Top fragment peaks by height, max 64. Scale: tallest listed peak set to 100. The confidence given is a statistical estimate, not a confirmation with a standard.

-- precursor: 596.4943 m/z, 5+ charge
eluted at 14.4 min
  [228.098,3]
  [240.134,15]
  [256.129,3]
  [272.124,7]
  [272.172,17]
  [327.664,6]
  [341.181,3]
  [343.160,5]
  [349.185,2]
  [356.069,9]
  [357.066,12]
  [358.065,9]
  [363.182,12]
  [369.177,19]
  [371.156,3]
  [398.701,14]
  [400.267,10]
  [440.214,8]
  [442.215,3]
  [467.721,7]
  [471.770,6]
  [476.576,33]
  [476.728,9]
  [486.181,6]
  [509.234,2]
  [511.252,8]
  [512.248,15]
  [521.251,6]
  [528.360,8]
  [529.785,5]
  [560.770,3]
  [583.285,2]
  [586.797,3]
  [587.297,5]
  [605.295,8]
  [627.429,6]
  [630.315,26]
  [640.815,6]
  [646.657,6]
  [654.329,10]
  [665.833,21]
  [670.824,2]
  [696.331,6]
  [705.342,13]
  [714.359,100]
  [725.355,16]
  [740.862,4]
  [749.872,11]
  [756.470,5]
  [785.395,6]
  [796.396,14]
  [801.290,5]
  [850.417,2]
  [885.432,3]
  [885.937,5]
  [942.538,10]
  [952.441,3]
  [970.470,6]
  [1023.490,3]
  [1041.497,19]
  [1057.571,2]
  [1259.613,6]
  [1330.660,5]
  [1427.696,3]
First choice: AERAPEAASSAPAAEAAPASDDGEEVKKPR
P(correct): 99%
Alternatives: none
Modified residues: none
Chemical formula: C123H200N38O48
Error: -0.9 ppm
Share of listed intensity explained: 89%
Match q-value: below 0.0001
Taxon: Caulobacter vibrioides
Precursor neutral mass: 2977.435 Da
Explained peaks:
m/z 714.359: y13++
m/z 476.576: y13+++
m/z 630.315: y11++
m/z 665.833: y12++
m/z 1041.497: b11
m/z 369.177: int(APEA)
m/z 272.172: y2
m/z 725.355: b7
m/z 240.134: int(APA)
m/z 512.248: b11-H2O++
m/z 796.396: b8
m/z 398.701: b8++
m/z 705.342: b15++
m/z 363.182: b7++
m/z 749.872: y14++
m/z 400.267: y3
m/z 654.329: b6
m/z 942.538: y8
m/z 476.728: b10-H2O++
m/z 528.360: y4
m/z 440.214: int(PAAEA)
m/z 511.252: int(PAAEAA)
m/z 605.295: b13++
m/z 272.124: int(EAA)
m/z 640.815: b14++
m/z 785.395: y15++
m/z 970.470: b10
m/z 521.251: b11++
m/z 646.657: y19+++
m/z 486.181: int(PASDD)
m/z 696.331: b15-H2O++
m/z 1259.613: y11
m/z 627.429: y5
m/z 327.664: b6++
m/z 471.770: y8++
m/z 885.937: y17++ M+1
m/z 343.160: int(SSAP)
m/z 756.470: y6
m/z 1330.660: y12
m/z 740.862: b16++
m/z 1427.696: y13
m/z 371.156: int(PASD)
m/z 586.797: y10++
m/z 1023.490: b11-H2O
m/z 885.432: y17++
m/z 256.129: int(SAP)
m/z 442.215: b9++
m/z 560.770: b12-H2O++
m/z 952.441: b10-H2O
m/z 1057.571: y9

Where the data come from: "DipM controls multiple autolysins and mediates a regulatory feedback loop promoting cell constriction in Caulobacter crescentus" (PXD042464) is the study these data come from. The sample analysed here came from Caulobacter vibrioides. Protease used: trypsin. Spectra were recorded on Q Exactive Plus using HCD fragmentation.